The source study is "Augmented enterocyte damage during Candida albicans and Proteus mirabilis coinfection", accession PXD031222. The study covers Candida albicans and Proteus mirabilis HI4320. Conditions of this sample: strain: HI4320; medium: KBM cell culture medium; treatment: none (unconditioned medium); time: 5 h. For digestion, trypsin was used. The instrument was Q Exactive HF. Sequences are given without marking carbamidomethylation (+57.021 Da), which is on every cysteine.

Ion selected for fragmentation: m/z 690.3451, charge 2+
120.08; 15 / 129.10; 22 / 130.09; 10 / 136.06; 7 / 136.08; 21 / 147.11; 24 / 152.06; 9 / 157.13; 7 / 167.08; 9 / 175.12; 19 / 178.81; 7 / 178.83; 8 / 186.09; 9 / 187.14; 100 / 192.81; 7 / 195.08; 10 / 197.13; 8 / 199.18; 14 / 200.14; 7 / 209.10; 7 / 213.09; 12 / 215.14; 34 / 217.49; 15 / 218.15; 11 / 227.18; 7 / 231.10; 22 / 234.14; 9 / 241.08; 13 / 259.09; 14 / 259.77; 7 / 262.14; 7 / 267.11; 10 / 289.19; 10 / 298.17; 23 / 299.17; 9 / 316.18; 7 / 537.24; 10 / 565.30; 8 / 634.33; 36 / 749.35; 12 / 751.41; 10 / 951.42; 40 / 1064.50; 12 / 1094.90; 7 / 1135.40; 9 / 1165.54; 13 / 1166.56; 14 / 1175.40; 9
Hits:
* TLTISDN(+0.98)GIGMTR: 0.99
PTMs: deamidation on N7
Calculated mass: 1378.6762 Da
Mass error: -0.4 ppm
Bond coverage: 6 of 12
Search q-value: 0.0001
Source protein: Chaperone protein HtpG (htpG, B4F1Q3)
Position in protein: 77-89
Taxon: Proteus mirabilis
Precursor neutral mass: 1378.676 Da
Order taken from the database: T1-L2, S5-D6, G8-T12
Peaks accounted for: y(1) +R 175.12 | y(6) 634.33 | y(7) +N(+0.98) 749.35 | y(9) +SD 951.42 | y(10) +I 1064.50 | y(11) +T 1165.54 | b(2) +TL 215.14 | b(3) +T 316.18 | b(2)-H2O 197.13 | b(3)-H2O 298.17 | a(2) 187.14